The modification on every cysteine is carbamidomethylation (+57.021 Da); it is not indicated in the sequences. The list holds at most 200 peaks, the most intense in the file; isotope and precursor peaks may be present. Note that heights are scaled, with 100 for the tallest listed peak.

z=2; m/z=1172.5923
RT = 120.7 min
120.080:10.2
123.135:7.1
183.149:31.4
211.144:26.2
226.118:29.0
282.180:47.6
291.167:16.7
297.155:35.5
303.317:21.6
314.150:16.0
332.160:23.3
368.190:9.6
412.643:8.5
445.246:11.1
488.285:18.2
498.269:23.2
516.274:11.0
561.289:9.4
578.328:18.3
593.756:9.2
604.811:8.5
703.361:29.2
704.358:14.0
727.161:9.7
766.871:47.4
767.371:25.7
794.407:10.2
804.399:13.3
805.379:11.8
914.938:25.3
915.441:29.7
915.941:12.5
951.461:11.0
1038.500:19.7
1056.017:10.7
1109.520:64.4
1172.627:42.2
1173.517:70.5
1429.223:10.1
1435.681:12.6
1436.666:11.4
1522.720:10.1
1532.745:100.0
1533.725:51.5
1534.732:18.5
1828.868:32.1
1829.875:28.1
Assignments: 120.080: Imm-F; 183.149: internal PI-CO; 211.144: internal PI; 226.118: internal PQ; 282.180: internal PIA; 291.167: y3; 297.155: internal APQ; 314.150: b3-H2O; 332.160: b3; 368.190: internal APQA; 445.246: b4; 488.285: a5; 498.269: b5-H2O; 516.274: b5; 578.328: internal PIAPQA; 703.361: y7; 704.358: y7 13C; 766.871: y14++; 767.371: y14++ 13C; 794.407: b8-H2O; 804.399: y8; 914.938: y17++; 915.441: y17++ 13C; 915.941: y17++ 13C2; 951.461: y9; 1038.500: y10; 1435.681: y13; 1522.720: b14-H2O; 1532.745: y14; 1828.868: y17; 1829.875: y17 13C
Assignment: SFPIAPQAPPNWSFTPSDISGK, probability 90%
Mods: none
Molecular formula: C109H158N26O32
Monoisotopic mass: 2343.1535 Da
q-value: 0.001
Precursor neutral mass: 2343.170 Da
Stretches of unproven order: S1-P3, P6-A8, P10-W12, P16-I19, S20-K22

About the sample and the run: enzyme=trypsin. Note that fragmentation was by HCD.